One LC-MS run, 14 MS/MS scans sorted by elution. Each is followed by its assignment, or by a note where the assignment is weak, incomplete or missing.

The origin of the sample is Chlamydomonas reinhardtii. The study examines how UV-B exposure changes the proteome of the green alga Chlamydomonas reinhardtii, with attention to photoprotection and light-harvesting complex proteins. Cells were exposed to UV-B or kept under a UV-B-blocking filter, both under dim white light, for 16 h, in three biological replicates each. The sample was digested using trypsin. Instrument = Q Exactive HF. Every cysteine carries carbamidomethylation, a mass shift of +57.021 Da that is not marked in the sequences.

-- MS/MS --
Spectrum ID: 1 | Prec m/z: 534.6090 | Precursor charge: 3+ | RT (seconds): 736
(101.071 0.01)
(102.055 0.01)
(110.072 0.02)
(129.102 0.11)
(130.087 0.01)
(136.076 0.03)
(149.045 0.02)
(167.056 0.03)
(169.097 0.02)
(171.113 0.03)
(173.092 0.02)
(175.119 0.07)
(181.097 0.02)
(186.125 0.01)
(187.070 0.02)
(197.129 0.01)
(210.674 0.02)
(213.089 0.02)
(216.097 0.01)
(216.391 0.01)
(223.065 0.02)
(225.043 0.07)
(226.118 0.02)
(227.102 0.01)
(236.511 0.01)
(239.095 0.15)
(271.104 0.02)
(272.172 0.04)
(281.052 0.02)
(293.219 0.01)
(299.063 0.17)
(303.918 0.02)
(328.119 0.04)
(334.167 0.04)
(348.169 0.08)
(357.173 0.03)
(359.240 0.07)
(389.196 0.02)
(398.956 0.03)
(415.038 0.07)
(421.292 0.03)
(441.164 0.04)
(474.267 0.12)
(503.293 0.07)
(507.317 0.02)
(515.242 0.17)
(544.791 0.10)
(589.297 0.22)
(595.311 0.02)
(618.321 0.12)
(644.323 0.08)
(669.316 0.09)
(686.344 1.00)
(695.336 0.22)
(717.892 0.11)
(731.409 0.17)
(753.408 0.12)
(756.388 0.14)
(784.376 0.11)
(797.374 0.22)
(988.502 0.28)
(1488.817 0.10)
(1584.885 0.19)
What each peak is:
175.119,y1 +R
503.293,y4 +AKE
618.321,y5 +D
731.409,y6 +L
988.502,y9 +GAE
186.125,b2 +GK
515.242,b5 +AEE
169.097,b2-NH3
102.055,immonium E
ID: GKAEEVGAELDAKER
Probability: 99%
Elemental formula: C66H112N20O26
Precursor mass error: -0.3 ppm
From protein: Uncharacterized protein (CHLRE_16g688050v5, A0A2K3CUK8)

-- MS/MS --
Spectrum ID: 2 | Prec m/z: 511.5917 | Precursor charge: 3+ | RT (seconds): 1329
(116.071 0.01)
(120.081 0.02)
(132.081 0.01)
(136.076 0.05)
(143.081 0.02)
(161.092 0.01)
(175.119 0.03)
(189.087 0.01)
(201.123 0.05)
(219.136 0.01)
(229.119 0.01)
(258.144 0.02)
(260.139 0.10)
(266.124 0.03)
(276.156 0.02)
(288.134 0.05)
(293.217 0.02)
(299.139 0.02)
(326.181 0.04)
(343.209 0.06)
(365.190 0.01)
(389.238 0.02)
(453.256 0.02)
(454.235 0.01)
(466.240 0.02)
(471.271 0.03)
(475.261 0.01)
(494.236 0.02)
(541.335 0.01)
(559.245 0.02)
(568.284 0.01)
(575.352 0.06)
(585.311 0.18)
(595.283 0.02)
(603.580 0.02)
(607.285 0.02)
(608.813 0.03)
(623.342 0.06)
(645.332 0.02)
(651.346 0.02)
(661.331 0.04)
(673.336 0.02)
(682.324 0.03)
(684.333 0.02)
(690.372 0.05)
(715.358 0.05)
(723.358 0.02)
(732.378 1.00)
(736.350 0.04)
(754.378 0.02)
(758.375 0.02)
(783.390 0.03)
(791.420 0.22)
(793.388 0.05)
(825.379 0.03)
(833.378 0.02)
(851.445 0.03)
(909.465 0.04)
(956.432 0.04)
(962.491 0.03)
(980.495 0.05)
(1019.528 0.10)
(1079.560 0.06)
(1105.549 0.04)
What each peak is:
276.156,y2 +EK
389.238,y3 +L
623.342,y5 +AY
851.445,y7 +VE
980.495,y8 +E
1079.560,y9 +V
608.813,y10++ +H
723.358,y13++ +TAG
189.087,b2 +ST
682.324,b7
258.144,y2-H2O
962.491,y8-H2O
299.139,b4-H2O
161.092,a2
136.076,immonium Y
ID: STAGHVEVEAYLEK
Probability: 90%
Elemental formula: C67H105N17O24
Precursor mass error: +0.9 ppm

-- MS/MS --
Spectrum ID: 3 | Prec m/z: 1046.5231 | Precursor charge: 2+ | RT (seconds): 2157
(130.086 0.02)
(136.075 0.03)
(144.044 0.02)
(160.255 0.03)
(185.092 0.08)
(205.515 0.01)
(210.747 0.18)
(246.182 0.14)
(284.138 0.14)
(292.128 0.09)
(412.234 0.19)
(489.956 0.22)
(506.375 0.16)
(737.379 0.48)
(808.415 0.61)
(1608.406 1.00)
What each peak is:
246.182,y2 +VK
737.379,y6
808.415,y7 +A
130.086,y1-NH3
185.092,b2-H2O
412.234,int(PWK)
136.075,immonium Y
ID: TTAPWKNEQLDAAYQEVK
Probability: 60%

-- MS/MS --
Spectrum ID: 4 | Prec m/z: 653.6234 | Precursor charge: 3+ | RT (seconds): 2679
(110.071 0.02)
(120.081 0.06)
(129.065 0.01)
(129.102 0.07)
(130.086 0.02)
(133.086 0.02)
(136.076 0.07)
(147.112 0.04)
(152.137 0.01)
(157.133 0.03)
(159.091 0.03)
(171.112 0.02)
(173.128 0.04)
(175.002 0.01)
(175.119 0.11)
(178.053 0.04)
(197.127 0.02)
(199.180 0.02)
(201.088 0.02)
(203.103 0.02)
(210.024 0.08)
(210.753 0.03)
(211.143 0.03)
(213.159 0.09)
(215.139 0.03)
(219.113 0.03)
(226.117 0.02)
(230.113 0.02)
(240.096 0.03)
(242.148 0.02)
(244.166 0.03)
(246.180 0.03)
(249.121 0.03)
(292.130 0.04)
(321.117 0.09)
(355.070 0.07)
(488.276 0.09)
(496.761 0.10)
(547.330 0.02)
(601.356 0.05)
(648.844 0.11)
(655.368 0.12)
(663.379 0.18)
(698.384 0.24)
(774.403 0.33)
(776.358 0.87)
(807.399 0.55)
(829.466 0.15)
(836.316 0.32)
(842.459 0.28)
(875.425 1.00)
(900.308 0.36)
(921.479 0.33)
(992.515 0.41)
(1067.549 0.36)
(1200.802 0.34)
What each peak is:
175.119,y1 +R
900.308,y7
776.358,b6
875.425,b7 +V
836.316,y7-CH4SO
120.081,immonium F
ID: DIRFDEVLASSCM(ox)EDR
Probability: 80%

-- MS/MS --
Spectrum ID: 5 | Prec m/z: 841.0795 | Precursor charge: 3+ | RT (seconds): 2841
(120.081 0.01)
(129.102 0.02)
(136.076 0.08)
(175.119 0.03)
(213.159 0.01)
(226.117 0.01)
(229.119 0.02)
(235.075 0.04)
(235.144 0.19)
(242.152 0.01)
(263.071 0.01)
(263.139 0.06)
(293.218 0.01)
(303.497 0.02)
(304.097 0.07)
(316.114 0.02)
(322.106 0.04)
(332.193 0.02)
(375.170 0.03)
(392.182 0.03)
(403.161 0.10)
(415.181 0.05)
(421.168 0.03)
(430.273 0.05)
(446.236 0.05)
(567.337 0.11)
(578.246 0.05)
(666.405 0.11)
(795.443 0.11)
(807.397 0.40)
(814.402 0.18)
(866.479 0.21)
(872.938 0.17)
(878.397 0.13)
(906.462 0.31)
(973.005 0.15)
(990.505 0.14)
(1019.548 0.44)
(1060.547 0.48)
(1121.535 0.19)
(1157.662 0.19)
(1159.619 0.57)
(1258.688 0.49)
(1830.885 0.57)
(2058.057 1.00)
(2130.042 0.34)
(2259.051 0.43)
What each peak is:
175.119,y1 +R
430.273,y4 +AAI
567.337,y5 +H
666.405,y6 +V
795.443,y7 +E
866.479,y8 +A
1830.885,y17
2130.042,y20 +ADL
2259.051,y21 +E
263.139,b2 +YV
392.182,b3 +E
578.246,b5 +AD
1121.535,y21-NH3++
235.144,a2
316.114,int(EAD)
415.181,int(VEAD)
136.076,immonium Y
ID: YVEADLSGGDLEDKYAEVHAAIR
Probability: 99%
Elemental formula: C110H169N29O39
Precursor mass error: +1.4 ppm
From protein: Large ribosomal subunit protein uL18 C-terminal eukaryotes domain-containing protein (CHLRE_14g621450v5, A8HP55)

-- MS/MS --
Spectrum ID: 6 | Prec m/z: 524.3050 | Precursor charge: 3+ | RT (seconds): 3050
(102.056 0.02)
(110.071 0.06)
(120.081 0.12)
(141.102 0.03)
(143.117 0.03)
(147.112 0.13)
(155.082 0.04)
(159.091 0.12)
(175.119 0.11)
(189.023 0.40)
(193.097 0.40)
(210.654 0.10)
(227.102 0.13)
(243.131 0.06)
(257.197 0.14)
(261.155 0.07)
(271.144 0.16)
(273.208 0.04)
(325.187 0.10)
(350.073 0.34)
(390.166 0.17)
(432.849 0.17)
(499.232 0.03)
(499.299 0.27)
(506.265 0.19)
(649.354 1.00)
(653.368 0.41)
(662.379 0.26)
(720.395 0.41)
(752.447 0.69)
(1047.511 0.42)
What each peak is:
147.112,y1 +K
649.354,y5
325.187,y5++
720.395,y6 +A
499.299,b4
653.368,b6 +PG
752.447,b7 +V
155.082,int(PG)
227.102,int(PE)
390.166,int(PEY)
102.056,immonium E
159.091,immonium W
ID: KLWAPGVVAPEYLK
Probability: 90%
Elemental formula: C77H119N17O18
Precursor mass error: +0.8 ppm

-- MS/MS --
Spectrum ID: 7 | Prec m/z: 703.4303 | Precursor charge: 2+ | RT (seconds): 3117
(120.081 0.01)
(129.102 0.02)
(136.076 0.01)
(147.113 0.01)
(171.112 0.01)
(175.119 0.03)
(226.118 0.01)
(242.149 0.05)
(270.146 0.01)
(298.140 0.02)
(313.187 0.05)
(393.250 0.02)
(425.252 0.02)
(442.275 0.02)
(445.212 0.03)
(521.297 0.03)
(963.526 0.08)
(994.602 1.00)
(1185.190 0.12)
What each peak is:
175.119,y1 +R
442.275,y4 +PGL
994.602,y10
171.112,b2 +AV
242.149,b3 +A
313.187,b4 +A
425.252,y4-NH3
226.118,int(APG)
ID: AVAAVPTVALAPGLR
Probability: 90%
Elemental formula: C64H112N18O17
Precursor mass error: +0.5 ppm
From protein: NADP-dependent oxidoreductase domain-containing protein (CHLRE_02g095127v5, A0A2K3E1T8)

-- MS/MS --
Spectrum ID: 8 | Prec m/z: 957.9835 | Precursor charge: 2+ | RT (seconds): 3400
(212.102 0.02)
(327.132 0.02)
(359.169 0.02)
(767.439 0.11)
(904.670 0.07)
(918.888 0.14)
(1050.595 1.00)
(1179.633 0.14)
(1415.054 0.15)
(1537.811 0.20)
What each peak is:
767.439,y7
1050.595,y10 +PSV
1179.633,y11 +E
1537.811,y14 +PNF
212.102,int(PN)
327.132,int(DPN)
359.169,int(PNF)
ID: YVDPNFEPSVPVPEVAR
Probability: 90%
Elemental formula: C88H131N21O27
Precursor mass error: +0.1 ppm
From protein: Uncharacterized protein (CHLRE_09g387000v5, A8IZH9)

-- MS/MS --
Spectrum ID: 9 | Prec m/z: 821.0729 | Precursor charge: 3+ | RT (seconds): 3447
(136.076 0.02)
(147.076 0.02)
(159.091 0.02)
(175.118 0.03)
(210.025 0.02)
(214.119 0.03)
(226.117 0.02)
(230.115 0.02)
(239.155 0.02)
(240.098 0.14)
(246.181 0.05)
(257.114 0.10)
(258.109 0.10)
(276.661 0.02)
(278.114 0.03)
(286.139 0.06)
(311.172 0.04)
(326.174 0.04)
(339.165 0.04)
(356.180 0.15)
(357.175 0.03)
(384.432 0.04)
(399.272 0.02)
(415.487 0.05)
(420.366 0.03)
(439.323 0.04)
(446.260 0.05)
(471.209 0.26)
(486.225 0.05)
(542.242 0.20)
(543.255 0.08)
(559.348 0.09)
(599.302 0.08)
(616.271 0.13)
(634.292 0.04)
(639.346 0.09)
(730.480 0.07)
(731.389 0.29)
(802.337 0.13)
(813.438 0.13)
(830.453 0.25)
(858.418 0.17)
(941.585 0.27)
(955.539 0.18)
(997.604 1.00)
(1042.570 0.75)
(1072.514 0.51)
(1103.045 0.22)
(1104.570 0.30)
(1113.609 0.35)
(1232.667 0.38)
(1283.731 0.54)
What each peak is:
246.181,y2 +VK
446.260,y4 +AE
559.348,y5 +I
731.389,y7 +GD
830.453,y8 +V
1232.667,y12
258.109,b2 +EQ
357.175,b3 +V
634.292,b5 +NY
813.438,y8-NH3
1113.609,y11-H2O
240.098,b2-H2O
339.165,b3-H2O
616.271,b5-H2O
230.115,a2
286.139,int(GDI)
136.076,immonium Y
ID: EQVNYINCHATSTLVGDIAEVK
Probability: 90%
Elemental formula: C105H169N29O37S
Precursor mass error: +0.6 ppm
From protein: 3-oxoacyl-[acyl-carrier-protein] synthase (CHLRE_11g467723v5, A0A2K3D7U3)

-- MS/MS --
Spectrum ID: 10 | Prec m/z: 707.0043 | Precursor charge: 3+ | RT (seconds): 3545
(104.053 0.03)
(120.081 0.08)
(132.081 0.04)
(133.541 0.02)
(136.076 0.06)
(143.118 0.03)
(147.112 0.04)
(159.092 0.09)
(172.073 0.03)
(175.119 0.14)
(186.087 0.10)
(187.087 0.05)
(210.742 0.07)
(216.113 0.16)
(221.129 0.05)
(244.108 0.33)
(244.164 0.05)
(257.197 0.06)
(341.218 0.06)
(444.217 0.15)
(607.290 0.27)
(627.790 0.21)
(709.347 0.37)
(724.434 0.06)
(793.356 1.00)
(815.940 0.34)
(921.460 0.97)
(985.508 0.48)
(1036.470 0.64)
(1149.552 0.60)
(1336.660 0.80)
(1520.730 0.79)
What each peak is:
175.119,y1 +R
444.217,y4 +GPD
607.290,y5 +Y
793.356,y6 +W
921.460,y7 +K
1036.470,y8 +D
1149.552,y9 +L
1520.730,y14
244.108,b2 +GW
216.113,a2
186.087,int(GQ)
136.076,immonium Y
159.092,immonium W
ID: GWLGGQGGAADLDKWYGPDR
Probability: 90%
Elemental formula: C95H135N27O29
Precursor mass error: -0.4 ppm
From protein: Chlorophyll a-b binding protein, chloroplastic (lhcb5, Q9FEK6)

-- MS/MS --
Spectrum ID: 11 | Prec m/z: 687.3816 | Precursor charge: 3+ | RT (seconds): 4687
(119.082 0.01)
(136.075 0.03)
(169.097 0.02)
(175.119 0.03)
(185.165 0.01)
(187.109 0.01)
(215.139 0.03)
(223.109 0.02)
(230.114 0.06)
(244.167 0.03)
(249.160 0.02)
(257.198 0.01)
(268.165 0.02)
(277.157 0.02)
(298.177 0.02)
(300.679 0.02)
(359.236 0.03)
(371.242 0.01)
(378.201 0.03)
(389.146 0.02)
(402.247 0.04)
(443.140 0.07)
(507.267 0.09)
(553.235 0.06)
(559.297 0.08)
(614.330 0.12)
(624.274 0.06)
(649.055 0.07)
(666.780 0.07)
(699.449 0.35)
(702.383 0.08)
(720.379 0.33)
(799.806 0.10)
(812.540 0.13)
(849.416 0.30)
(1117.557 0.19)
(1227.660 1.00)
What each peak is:
1227.660,y12
614.330,y12++
230.114,b2 +TQ
720.379,b6
257.198,y2-H2O
702.383,b6-H2O
215.139,int(LT)
249.160,int(LY-CO)
277.157,int(LY)
378.201,int(TLY)
443.140,int(PDDD)
136.075,immonium Y
ID: TQLTLYLPDDDVGAILGKK
Probability: 60%

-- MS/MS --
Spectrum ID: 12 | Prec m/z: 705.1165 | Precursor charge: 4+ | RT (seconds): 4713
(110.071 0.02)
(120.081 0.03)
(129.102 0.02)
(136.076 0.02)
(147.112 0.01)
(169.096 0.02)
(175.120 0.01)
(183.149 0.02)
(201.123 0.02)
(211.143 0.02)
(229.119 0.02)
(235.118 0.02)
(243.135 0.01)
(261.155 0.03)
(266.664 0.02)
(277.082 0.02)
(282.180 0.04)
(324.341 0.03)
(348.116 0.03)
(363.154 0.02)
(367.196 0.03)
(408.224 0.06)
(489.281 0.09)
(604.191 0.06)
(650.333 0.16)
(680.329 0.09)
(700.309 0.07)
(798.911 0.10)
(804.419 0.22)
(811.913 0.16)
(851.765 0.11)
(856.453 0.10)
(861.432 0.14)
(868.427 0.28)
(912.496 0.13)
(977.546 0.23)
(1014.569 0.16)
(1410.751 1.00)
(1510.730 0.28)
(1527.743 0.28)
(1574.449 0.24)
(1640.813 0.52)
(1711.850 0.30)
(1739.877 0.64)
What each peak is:
147.112,y1 +K
261.155,y2 +N
408.224,y3 +F
868.427,y7
229.119,b2 +EV
680.329,b13++
1527.743,b15 +PA
1640.813,b16 +L
1739.877,b17 +V
129.102,y1-H2O
1014.569,y9-CH4SO
811.913,b16-H2O++
861.432,b17-H2O++
201.123,a2
282.180,int(PAL)
110.071,immonium H
120.081,immonium F
ID: EVVAGHDGTWVAHPALVPIAM(ox)EIFNK
Probability: 90%
Elemental formula: C129H197N33O36S
Precursor mass error: +1.7 ppm
From protein: Malate synthase (MS1, Q6X898)

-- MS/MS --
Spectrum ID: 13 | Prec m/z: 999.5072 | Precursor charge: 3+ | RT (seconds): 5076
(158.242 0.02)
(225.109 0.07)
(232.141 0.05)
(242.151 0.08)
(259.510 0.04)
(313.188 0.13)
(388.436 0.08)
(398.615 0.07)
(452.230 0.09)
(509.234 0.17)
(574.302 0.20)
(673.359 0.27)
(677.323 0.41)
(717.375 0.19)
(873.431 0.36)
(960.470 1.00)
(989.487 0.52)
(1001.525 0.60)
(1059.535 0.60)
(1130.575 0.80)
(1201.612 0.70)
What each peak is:
232.141,y2 +GR
574.302,y6
673.359,y7 +V
873.431,y9 +EA
960.470,y10 +S
1059.535,y11 +V
1130.575,y12 +A
1201.612,y13 +A
242.151,b3 +AVA
313.188,b4 +A
989.487,b11
509.234,int(PPGQE)
ID: AVAAPPGQEPAPPGSGPAATAAAVSEAVAAAEGR
Probability: 90%
Elemental formula: C128H206N38O45
Precursor mass error: -0.1 ppm
From protein: Aminoacyl-transfer RNA synthetases class-II family profile domain-containing protein (CHLRE_02g142352v5, A0A2K3E417)

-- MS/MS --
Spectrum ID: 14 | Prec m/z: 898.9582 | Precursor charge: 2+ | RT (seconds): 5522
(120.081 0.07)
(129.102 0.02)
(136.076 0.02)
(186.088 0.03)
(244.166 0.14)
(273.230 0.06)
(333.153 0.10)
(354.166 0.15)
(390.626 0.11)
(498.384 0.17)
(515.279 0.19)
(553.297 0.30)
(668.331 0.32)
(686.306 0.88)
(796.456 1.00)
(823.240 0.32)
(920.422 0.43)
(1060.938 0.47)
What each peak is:
244.166,y2 +PK
515.279,y5 +GVD
796.456,y8 +PAL
354.166,b3 +(pyro)-QEL
129.102,y1-H2O
186.088,int(NA)
333.153,int(FNA)
553.297,int(PALGVD)
120.081,immonium F
ID: (pyro)-QELFNALSDPALGVDPK
Probability: 90%
Elemental formula: C81H125N19O27
Precursor mass error: +1.5 ppm
From protein: Uncharacterized protein (CHLRE_17g705000v5, A8IPQ9)